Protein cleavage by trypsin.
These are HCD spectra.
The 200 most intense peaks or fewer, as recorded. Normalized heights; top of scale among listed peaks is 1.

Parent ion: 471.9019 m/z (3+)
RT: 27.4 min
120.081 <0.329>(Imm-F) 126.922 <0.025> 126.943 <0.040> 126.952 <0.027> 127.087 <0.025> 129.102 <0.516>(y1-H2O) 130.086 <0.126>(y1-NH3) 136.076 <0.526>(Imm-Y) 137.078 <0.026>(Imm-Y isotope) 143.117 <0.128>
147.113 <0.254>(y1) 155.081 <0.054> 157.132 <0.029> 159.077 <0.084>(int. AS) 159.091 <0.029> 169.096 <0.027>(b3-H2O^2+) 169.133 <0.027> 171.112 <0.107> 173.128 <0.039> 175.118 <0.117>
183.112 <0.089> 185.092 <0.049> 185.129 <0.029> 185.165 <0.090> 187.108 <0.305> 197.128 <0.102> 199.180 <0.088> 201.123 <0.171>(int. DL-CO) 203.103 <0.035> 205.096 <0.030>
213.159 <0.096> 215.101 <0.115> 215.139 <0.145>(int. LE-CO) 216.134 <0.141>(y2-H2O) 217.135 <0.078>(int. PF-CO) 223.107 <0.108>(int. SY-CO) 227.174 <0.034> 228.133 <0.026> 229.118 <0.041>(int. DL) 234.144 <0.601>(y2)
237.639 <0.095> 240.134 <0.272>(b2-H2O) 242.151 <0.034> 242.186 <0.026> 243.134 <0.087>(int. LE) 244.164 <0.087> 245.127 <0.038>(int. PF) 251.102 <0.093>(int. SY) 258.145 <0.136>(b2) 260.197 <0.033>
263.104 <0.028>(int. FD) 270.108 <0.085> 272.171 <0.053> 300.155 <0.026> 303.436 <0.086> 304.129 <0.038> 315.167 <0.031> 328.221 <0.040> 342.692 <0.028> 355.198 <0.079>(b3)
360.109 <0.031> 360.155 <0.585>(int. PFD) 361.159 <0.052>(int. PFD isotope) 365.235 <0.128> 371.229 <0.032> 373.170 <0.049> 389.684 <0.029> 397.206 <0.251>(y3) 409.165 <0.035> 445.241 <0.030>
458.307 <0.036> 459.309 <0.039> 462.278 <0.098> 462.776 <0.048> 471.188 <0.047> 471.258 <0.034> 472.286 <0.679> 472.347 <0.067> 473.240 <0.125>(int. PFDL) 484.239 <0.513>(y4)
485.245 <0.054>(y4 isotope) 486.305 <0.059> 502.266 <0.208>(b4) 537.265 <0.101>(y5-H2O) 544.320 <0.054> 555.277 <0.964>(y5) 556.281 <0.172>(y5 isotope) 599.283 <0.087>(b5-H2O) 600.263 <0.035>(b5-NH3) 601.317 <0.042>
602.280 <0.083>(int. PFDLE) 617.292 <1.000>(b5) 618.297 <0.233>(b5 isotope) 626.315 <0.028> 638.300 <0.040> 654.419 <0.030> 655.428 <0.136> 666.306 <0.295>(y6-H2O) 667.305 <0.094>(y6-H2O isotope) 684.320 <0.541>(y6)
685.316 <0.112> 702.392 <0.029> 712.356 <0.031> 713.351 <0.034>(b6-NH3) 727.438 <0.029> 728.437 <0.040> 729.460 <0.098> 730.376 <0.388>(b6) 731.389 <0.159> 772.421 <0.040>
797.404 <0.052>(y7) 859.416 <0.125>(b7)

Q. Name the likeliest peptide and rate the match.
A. KEPFDLEASYSK
Match confidence: 99%

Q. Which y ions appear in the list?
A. y1, y2, y3, y4, y5, y6 and y7.

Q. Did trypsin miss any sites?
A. After K1; 1 in total.

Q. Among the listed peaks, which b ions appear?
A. b2, b3, b4, b5, b6 and b7.